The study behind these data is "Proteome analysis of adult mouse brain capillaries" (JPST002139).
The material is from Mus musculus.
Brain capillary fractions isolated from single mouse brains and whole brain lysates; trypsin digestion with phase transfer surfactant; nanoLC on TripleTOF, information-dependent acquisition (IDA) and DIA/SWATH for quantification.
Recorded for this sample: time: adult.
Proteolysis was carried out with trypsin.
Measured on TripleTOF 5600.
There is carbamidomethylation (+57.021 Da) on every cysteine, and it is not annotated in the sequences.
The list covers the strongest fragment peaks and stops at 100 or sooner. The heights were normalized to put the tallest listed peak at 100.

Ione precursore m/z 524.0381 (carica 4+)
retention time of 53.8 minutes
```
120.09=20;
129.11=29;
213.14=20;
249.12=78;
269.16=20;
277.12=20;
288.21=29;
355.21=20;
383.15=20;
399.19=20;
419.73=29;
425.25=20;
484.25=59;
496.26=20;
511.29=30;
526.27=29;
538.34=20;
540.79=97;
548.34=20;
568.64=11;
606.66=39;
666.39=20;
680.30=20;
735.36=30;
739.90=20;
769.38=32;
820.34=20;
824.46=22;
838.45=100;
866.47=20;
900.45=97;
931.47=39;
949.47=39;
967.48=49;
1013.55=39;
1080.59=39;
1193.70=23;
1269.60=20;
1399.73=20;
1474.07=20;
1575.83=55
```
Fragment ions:
  288.21 y2 +IR
  425.25 y3 +H
  213.14 y3^2+
  538.34 y4 +L
  666.39 y5 +Q
  838.45 y7 +GD
  419.73 y7^2+
  967.48 y8 +E
  484.25 y8^2+
  1080.59 y9 +I
  540.79 y9^2+
  739.90 y13^2+
  1575.83 y14 +P
  568.64 y15^3+ +K
  277.12 b2 +FE
  900.45 b8
  1013.55 b9 +I
  949.47 y8-H2O
  769.38 b14-H2O^2+
  249.12 a2
  496.26 int. PPGMI
Candidates, best first:
1. FEIKPPGMIIEGDQLHIR: 0.99
Molecular formula: C95H153N25O26S | Theoretical neutral mass: 2092.1139 Da | Error: +4.5 ppm | Explained intensity: 65% | Bond coverage: 12 of 17 | Protein: Platelet endothelial cell adhesion molecule (Pecam1, Q08481) | Protein positions: 227-244 | Taxon: Mus musculus | Measured neutral mass: 2092.123 Da | Order not shown by the fragments: F1-E2, P6-M8, G12-D13, I17-R18